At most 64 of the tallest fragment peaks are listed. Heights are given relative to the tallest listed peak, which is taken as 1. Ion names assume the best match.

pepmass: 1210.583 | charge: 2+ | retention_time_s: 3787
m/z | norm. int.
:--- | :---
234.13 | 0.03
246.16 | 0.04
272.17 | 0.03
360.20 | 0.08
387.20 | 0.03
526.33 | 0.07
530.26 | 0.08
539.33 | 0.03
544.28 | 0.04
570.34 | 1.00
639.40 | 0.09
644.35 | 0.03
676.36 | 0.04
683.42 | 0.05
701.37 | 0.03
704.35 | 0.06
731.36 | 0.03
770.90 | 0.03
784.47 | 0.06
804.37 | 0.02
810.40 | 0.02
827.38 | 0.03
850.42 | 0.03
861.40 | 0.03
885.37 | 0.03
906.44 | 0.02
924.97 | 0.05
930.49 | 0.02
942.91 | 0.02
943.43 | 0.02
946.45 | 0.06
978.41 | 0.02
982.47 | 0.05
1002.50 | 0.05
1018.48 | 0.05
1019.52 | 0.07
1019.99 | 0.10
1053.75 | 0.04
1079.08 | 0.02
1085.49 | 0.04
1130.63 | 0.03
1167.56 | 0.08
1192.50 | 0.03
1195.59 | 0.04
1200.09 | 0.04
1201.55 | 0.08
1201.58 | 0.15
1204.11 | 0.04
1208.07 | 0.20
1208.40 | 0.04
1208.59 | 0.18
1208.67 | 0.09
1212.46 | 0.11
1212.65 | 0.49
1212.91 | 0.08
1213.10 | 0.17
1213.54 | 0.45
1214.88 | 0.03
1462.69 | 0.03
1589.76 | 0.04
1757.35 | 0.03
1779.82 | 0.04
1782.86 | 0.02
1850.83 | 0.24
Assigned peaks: 246.16 = y2 +AR, 360.20 = y3 +N, 570.34 = y5 +PL, 683.42 = y6 +I, 784.47 = y7 +T, 731.36 = y13^2, 1589.76 = y14 +Q, 1002.50 = y18^2, 530.26 = b5, 1850.83 = b17, 1201.58 = p-H2O^2
Best match: AVMDLLGMQTC[Carbamidomethyl]EGTETIPLNAR
Conf.: 90%
Molecular formula: C100H170N28O35S3
Backbone bonds with an ion: 9 of 21

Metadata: The sample was obtained from Arabidopsis thaliana. Experimental condition: extract: IgG bead affinity purification, in-gel tryptic digest. Protease for the digest: trypsin. Instrument of acquisition: maXis.